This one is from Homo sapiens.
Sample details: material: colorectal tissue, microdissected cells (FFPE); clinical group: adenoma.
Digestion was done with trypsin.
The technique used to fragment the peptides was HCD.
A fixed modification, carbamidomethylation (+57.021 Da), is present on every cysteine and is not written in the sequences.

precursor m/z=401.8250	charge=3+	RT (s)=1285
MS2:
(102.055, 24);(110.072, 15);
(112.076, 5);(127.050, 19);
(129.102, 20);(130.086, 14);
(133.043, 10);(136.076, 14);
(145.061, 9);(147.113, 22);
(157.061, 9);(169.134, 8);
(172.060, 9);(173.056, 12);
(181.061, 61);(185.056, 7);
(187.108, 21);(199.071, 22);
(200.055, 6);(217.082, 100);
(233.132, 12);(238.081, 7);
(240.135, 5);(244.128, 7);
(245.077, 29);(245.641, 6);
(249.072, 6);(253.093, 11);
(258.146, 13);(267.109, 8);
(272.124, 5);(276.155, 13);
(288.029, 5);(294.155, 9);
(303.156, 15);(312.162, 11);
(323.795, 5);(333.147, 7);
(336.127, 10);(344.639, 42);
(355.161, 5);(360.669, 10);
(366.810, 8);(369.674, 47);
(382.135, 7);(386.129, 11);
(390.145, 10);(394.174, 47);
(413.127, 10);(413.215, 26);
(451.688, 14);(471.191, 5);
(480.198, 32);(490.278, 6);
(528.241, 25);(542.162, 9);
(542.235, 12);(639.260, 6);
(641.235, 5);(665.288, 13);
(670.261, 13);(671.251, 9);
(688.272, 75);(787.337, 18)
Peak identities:
147.113	y1
276.155	y2
413.215	y3
528.241	y4
688.272	y5
344.639	y5^2+
787.337	y6
394.174	y6^2+
451.688	y7^2+
480.198	y8^2+
245.077	b2
129.102	y1-H2O
130.086	y1-NH3
258.146	y2-H2O
670.261	y5-H2O
671.251	y5-NH3
336.127	y5-NH3^2+
471.191	y8-H2O^2+
217.082	a2
145.061	internal-GD-CO
173.056	internal-GD
253.093	internal-N[Deamidated]H
267.109	internal-HE
272.124	internal-GDV
382.135	internal-N[Deamidated]HE
413.127	internal-CN[Deamidated]H
102.055	immonium E
110.072	immonium H
133.043	immonium C(cam)
Call: DEGDVCN[Deamidated]HEK
Confidence: 99%
Other candidates: none close
Modified residues: deamidation on N7
Elemental formula: C46H70N14O22S
Error: +1.8 ppm
Intensity explained: 61%
Bond coverage: 8 of 9
Protein match: Calcium uptake protein 1, mitochondrial (MICU1, Q9BPX6)
Organism: Homo sapiens